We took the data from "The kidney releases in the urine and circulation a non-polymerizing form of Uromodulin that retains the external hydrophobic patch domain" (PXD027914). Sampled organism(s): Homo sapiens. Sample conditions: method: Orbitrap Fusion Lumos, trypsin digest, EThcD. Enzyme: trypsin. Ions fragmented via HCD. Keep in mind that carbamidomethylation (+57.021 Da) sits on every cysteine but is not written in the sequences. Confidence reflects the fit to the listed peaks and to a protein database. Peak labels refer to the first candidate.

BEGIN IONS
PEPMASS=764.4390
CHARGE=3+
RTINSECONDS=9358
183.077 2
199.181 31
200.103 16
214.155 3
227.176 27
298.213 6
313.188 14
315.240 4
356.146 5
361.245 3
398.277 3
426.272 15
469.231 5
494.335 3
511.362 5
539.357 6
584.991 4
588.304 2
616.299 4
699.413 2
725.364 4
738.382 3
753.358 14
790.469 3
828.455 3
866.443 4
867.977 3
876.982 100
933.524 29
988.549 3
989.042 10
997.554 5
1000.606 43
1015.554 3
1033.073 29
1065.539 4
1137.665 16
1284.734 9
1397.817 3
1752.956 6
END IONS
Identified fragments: 876.982 -> y15^2+, 1000.606 -> y9, 199.181 -> a2, 1033.073 -> y18^2+, 933.524 -> y16^2+, 227.176 -> b2, 1137.665 -> y10, 200.103 -> internal AQ, 426.272 -> b4, 313.188 -> internal LAQ, 753.358 -> internal PEELFH, 989.042 -> y17-NH3^2+, 1284.734 -> y11, 539.357 -> b5, 298.213 -> b3, 1752.956 -> y15, 356.146 -> internal PEE, 469.231 -> internal LPEE, 997.554 -> y17^2+, 511.362 -> a5, 616.299 -> internal PEELF, 398.277 -> a4, 828.455 -> y14^2+, 867.977 -> y15-H2O^2+, 361.245 -> y3, 790.469 -> y7, 1397.817 -> y12, 988.549 -> y17-H2O^2+, 699.413 -> y12^2+
Likeliest peptide: LLAQLPEELFHPLTSLQTLK, 0.99
Elemental formula: C107H175N25O30
Theoretical neutral mass: 2290.2937 Da
Precursor mass error: +0.7 ppm
Explained intensity: 92%
Bond coverage: 11 of 19
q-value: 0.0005
Specificity: one end was not made by the enzyme
Order not fixed by the main ion series: P12-L13, T14-Q17, T18-K20